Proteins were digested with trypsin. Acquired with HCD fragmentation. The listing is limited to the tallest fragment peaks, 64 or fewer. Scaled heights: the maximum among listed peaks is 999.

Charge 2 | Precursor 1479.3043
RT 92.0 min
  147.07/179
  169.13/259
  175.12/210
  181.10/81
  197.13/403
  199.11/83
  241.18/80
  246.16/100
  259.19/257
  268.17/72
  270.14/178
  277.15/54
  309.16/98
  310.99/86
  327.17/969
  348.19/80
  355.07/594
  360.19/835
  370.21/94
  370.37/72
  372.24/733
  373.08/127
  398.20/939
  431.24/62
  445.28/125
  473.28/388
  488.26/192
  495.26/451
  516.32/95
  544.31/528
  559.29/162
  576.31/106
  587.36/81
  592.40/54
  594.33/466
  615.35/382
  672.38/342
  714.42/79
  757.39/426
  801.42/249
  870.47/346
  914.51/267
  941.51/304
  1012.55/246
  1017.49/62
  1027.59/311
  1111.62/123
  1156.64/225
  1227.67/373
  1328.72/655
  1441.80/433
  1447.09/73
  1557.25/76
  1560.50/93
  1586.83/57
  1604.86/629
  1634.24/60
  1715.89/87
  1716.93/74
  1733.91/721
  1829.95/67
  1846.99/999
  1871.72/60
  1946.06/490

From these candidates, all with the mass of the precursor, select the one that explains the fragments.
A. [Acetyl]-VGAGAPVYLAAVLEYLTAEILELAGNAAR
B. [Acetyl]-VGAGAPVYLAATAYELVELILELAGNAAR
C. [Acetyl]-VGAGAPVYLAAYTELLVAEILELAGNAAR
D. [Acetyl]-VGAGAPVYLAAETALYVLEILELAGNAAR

Option A: [Acetyl]-VGAGAPVYLAAVLEYLTAEILELAGNAAR. b and y ions matched to peaks: 27 for A, 20 for B, 22 for C and 21 for D.

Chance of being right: 99%
Fragment ions: 169.13 (int(PV-CO)), 175.12 (y1), 181.10 (b2-H2O), 197.13 (int(PV)), 199.11 (b2), 246.16 (y2), 268.17 (int(APV)), 270.14 (b3), 277.15 (int(YL)), 309.16 (b4-H2O), 327.17 (b4), 348.19 (int(YLA)), 360.19 (int(PVY)), 370.21 (a5), 398.20 (b5), 473.28 (int(PVYL)), 488.26 (y5), 495.26 (b6), 544.31 (int(PVYLA)), 559.29 (y6), 576.31 (b7-H2O), 594.33 (b7), 615.35 (int(PVYLAA)), 672.38 (y7), 757.39 (b8), 801.42 (y8), 870.47 (b9), 914.51 (y9), 941.51 (b10), 1012.55 (b11), 1027.59 (y10), 1111.62 (b12), 1156.64 (y11), 1227.67 (y12), 1328.72 (y13), 1441.80 (y14), 1604.86 (y15), 1715.89 (y16-H2O), 1733.91 (y16), 1846.99 (y17), 1946.06 (y18)